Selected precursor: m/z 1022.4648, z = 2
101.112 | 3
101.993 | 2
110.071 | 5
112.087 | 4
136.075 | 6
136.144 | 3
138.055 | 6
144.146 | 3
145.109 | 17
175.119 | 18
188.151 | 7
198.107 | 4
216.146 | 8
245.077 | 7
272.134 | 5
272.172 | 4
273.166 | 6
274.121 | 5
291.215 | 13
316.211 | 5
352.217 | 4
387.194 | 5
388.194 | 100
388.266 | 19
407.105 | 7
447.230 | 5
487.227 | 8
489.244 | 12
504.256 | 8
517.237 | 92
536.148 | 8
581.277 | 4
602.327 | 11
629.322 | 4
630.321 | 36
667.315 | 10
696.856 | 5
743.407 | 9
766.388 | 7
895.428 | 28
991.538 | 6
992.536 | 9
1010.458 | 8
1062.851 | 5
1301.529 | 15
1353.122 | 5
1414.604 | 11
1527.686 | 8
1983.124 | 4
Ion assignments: y1 +R = 175.119 | y4 +GTN = 447.230 | y5 +G = 504.256 | y6 +Y = 667.315 | y7 +V = 766.388 | y8 +E = 895.428 | y9 +D = 1010.458 | y11 +C[Carbamidomethyl]M = 1301.529 | y12 +I = 1414.604 | y13 +I = 1527.686 | b1 +[iTRAQ4plex]-A = 216.146 | b2 +G = 273.166 | b3 +D = 388.194 | b4 +E = 517.237 | b5 +I = 630.321 | b6 +I = 743.407 | y2-NH3 = 272.134 | y5-NH3 = 487.227 | a1 = 188.151 | a4 = 489.244 | a5 = 602.327 | internal-DE = 245.077 | internal-IC[Carbamidomethyl] = 274.121 | internal-C[Carbamidomethyl]MD = 407.105 | internal-C[Carbamidomethyl]MDE = 536.148 | immonium R-NH3 = 112.087 | immonium Y = 136.075 | cleaved tag = 145.109
Call: [iTRAQ4plex]-AGDEIIC[Carbamidomethyl]MDEVYGGTNR (0.99)
Mods: an iTRAQ 4-plex tag on the N-terminus and carbamidomethylation on C7
Formula: C81[13C]3H134N23[15N]O31S2
Mass error: -0.4 ppm
Share of listed intensity explained: 80%
Cleavages seen: 13 of 16
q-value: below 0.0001
Species: Mus musculus
Measured neutral mass: 2042.915 Da
Order not shown by the fragments: C7-M8, G14-N16

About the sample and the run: In terms of species, the sample is from Mus musculus. The sample: material: sperm; itraq mix: Cmtm4 knockout and wild type. The protease here was trypsin. Run on Q Exactive.